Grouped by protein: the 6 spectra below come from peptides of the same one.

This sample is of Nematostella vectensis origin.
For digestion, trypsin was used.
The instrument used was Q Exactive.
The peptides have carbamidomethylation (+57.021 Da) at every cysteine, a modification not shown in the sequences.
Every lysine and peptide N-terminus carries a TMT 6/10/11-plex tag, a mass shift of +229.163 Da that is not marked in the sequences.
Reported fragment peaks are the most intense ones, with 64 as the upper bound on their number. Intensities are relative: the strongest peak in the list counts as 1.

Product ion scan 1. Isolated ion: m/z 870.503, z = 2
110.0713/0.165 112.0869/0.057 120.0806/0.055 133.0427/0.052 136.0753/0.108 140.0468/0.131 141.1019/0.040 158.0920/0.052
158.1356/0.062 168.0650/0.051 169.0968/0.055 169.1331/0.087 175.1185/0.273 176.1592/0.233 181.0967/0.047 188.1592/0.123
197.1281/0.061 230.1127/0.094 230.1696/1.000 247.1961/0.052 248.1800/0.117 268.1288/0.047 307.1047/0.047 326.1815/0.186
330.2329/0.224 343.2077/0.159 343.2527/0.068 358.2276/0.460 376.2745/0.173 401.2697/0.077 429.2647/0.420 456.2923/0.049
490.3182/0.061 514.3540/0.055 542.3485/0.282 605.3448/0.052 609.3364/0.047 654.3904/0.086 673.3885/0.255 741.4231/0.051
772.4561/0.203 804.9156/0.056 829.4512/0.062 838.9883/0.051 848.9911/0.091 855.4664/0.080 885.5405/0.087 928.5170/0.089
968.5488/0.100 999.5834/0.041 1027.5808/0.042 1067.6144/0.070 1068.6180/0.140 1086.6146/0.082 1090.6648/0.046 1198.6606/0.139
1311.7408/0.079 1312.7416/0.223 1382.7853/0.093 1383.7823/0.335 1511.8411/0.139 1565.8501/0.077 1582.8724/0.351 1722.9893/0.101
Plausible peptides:
1) QAIMVLNSPTLPAR (prob. 0.99)
Annotation: 112.0869 (Imm-R-NH3) | 141.1019 (int. PA-CO) | 158.0920 (y1-NH3) | 169.0968 (int. PA) | 175.1185 (y1) | 230.1696 (whole tag) | 326.1815 (y3-NH3) | 330.2329 (a1) | 343.2077 (y3) | 358.2276 (b1) | 401.2697 (a2) | 429.2647 (b2) | 456.2923 (y4) | 514.3540 (a3) | 542.3485 (b3) | 654.3904 (y6) | 673.3885 (b4) | 741.4231 (y7) | 772.4561 (b5) | 855.4664 (y8) | 885.5405 (b6) | 968.5488 (y9) | 999.5834 (b7) | 1067.6144 (y10) | 1086.6146 (b8) | 1198.6606 (y11) | 1311.7408 (y12) | 1382.7853 (y13)

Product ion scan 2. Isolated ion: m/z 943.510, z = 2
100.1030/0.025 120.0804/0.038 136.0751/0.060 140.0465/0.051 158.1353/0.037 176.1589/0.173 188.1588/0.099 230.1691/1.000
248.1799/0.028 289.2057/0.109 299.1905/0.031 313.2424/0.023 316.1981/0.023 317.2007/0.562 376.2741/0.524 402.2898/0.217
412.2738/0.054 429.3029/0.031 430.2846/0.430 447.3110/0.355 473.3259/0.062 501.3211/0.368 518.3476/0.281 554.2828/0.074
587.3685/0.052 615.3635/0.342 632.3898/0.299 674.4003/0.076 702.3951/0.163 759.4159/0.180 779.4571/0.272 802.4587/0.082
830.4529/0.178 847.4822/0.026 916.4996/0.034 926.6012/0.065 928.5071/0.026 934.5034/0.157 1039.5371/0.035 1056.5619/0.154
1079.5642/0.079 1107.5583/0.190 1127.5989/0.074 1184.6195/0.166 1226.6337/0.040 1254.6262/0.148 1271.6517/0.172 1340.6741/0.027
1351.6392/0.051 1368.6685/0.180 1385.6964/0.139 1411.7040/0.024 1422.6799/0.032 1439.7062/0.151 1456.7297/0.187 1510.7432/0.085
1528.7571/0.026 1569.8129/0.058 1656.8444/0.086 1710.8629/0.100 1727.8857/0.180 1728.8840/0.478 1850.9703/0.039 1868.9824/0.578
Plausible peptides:
1) SIANSGANYFNAAK (prob. 0.99)
Annotation: 120.0804 (Imm-F) | 136.0751 (Imm-Y) | 230.1691 (whole tag) | 289.2057 (a1) | 317.2007 (b1) | 376.2741 (y1) | 402.2898 (a2) | 412.2738 (b2-H2O) | 429.3029 (y2-H2O) | 430.2846 (b2) | 447.3110 (y2) | 473.3259 (a3) | 501.3211 (b3) | 518.3476 (y3) | 587.3685 (a4) | 615.3635 (b4) | 632.3898 (y4) | 674.4003 (a5) | 702.3951 (b5) | 759.4159 (b6) | 779.4571 (y5) | 802.4587 (a7) | 830.4529 (b7) | 934.5034 (precursor-H2O++) | 1039.5371 (y7-NH3) | 1056.5619 (y7) | 1079.5642 (a9) | 1107.5583 (b9) | 1127.5989 (y8) | 1184.6195 (y9) | 1226.6337 (a10) | 1254.6262 (b10) | 1271.6517 (y10) | 1340.6741 (a11) | 1351.6392 (b11-NH3) | 1368.6685 (b11) | 1385.6964 (y11) | 1411.7040 (a12) | 1422.6799 (b12-NH3) | 1439.7062 (b12) | 1456.7297 (y12) | 1510.7432 (b13) | 1569.8129 (y13)

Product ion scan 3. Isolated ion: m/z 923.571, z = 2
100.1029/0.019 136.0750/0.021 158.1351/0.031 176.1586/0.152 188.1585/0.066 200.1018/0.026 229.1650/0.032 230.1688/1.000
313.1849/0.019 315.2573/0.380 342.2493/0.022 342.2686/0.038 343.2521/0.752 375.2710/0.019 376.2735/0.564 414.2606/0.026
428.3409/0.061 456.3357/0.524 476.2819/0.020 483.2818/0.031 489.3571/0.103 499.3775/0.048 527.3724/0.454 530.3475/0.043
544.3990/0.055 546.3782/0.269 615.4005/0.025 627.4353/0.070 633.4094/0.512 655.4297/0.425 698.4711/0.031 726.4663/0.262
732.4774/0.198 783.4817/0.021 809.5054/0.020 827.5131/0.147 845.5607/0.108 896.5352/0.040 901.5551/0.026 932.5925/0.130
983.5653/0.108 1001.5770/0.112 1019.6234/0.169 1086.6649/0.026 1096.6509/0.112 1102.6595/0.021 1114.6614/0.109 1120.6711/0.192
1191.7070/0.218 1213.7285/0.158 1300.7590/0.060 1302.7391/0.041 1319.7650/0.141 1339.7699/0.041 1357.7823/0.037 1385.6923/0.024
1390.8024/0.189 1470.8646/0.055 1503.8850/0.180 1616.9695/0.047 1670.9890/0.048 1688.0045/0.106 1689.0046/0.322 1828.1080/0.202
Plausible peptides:
1) ILAQATSSLVSGIK (prob. 0.99)
Annotation: 200.1018 (int. AQ) | 230.1688 (whole tag) | 313.1849 (int. LAQ) | 315.2573 (a1) | 343.2521 (b1) | 376.2735 (y1) | 428.3409 (a2) | 456.3357 (b2) | 489.3571 (y2) | 499.3775 (a3) | 527.3724 (b3) | 546.3782 (y3) | 615.4005 (y4-H2O) | 627.4353 (a4) | 633.4094 (y4) | 655.4297 (b4) | 698.4711 (a5) | 726.4663 (b5) | 732.4774 (y5) | 809.5054 (b6-H2O) | 827.5131 (b6) | 845.5607 (y6) | 896.5352 (b7-H2O) | 932.5925 (y7) | 983.5653 (b8-H2O) | 1001.5770 (b8) | 1019.6234 (y8) | 1086.6649 (a9) | 1096.6509 (b9-H2O) | 1102.6595 (y9-H2O) | 1114.6614 (b9) | 1120.6711 (y9) | 1191.7070 (y10) | 1213.7285 (b10) | 1300.7590 (b11) | 1302.7391 (y11-NH3) | 1319.7650 (y11) | 1339.7699 (b12-H2O) | 1357.7823 (b12) | 1390.8024 (y12) | 1470.8646 (b13) | 1503.8850 (y13)

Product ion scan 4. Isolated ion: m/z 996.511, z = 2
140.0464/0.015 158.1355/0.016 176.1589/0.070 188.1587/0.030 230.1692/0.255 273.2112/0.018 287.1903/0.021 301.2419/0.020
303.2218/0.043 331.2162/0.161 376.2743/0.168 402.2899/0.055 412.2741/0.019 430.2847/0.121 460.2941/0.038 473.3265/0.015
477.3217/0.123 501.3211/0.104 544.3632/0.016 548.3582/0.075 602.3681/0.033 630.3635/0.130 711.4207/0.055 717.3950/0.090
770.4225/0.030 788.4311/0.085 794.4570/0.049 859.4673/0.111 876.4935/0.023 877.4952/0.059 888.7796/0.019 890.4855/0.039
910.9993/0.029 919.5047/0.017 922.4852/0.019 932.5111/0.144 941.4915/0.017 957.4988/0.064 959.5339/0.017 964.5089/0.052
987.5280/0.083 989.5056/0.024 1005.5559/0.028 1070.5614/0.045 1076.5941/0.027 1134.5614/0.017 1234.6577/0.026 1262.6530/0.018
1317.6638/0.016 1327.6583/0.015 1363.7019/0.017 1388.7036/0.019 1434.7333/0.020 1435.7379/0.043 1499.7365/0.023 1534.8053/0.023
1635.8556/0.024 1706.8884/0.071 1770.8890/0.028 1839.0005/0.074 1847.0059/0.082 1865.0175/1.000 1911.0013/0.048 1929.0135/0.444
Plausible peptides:
1) TVAESAAQM[+15.9949]M[+15.9949]YATK (prob. 0.99)
Annotation: 230.1692 (whole tag) | 303.2218 (a1) | 331.2162 (b1) | 376.2743 (y1) | 402.2899 (a2) | 412.2741 (b2-H2O) | 430.2847 (b2) | 460.2941 (y2-NH3) | 473.3265 (a3) | 477.3217 (y2) | 501.3211 (b3) | 548.3582 (y3) | 602.3681 (a4) | 630.3635 (b4) | 711.4207 (y4) | 717.3950 (b5) | 770.4225 (b6-H2O) | 788.4311 (b6) | 794.4570 (y5-CH4SO) | 859.4673 (b7) | 941.4915 (y6-CH4SO) | 959.5339 (a8) | 964.5089 (precursor-CH4SO++) | 987.5280 (b8) | 1070.5614 (b9-CH4SO) | 1134.5614 (b9)

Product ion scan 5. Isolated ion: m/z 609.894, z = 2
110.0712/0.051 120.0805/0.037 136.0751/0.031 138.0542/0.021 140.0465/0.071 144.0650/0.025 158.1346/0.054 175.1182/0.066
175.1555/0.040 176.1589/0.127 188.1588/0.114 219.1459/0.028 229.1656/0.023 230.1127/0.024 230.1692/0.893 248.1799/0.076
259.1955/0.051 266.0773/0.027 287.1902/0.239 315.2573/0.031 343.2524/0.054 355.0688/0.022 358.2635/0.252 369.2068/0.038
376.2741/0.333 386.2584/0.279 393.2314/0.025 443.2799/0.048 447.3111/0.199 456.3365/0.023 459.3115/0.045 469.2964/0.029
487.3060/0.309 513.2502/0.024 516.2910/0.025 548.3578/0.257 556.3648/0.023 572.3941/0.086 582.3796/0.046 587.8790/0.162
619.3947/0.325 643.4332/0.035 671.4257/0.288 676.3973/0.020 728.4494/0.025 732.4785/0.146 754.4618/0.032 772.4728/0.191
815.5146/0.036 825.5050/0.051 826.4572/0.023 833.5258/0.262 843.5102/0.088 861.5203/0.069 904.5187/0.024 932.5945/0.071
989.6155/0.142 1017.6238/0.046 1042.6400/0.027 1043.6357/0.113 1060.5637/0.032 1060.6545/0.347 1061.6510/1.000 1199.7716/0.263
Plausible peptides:
1) GVTLATAK (prob. 0.99)
Annotation: 230.1692 (whole tag) | 259.1955 (a1) | 287.1902 (b1) | 358.2635 (a2) | 376.2741 (y1) | 386.2584 (b2) | 447.3111 (y2) | 459.3115 (a3) | 469.2964 (b3-H2O) | 487.3060 (b3) | 548.3578 (y3) | 582.3796 (b4-H2O) | 619.3947 (y4) | 643.4332 (a5) | 671.4257 (b5) | 732.4785 (y5) | 754.4618 (b6-H2O) | 772.4728 (b6) | 815.5146 (y6-H2O) | 825.5050 (b7-H2O) | 833.5258 (y6) | 843.5102 (b7) | 932.5945 (y7)

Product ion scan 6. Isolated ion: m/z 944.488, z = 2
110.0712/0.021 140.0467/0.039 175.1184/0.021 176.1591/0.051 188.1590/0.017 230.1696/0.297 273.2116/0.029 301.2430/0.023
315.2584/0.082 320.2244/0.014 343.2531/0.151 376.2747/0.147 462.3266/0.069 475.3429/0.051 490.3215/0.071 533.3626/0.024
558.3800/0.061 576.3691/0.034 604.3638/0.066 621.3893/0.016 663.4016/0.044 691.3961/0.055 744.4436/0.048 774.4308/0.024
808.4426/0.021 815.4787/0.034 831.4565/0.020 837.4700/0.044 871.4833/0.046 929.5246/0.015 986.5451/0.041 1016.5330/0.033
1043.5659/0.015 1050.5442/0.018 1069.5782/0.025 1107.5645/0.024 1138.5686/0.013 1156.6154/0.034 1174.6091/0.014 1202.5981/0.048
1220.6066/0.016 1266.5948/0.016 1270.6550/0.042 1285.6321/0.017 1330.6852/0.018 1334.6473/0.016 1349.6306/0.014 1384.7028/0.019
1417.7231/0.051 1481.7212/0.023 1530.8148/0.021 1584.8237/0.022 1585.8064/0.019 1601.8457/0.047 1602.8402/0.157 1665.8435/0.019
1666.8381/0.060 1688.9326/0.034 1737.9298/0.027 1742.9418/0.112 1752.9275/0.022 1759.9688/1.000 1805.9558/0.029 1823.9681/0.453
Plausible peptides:
1) LFNSM[+15.9949]GNAGEM[+15.9949]VK (prob. 0.99)
Annotation: 230.1696 (whole tag) | 315.2584 (a1) | 343.2531 (b1) | 376.2747 (y1) | 462.3266 (a2) | 475.3429 (y2) | 490.3215 (b2) | 558.3800 (y3-CH4SO) | 576.3691 (a3) | 604.3638 (b3) | 663.4016 (a4) | 691.3961 (b4) | 744.4436 (y5-CH4SO) | 774.4308 (b5-CH4SO) | 808.4426 (y5) | 815.4787 (y6-CH4SO) | 831.4565 (b6-CH4SO) | 929.5246 (y7-CH4SO) | 986.5451 (y8-CH4SO) | 1016.5330 (b8-CH4SO) | 1050.5442 (y8) | 1202.5981 (b10-CH4SO) | 1220.6066 (y10-CH4SO) | 1266.5948 (b10) | 1334.6473 (y11-CH4SO) | 1349.6306 (b11-CH4SO) | 1481.7212 (y12-CH4SO)

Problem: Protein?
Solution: Talin (NEMVEDRAFT_v1g159935, A7RL15).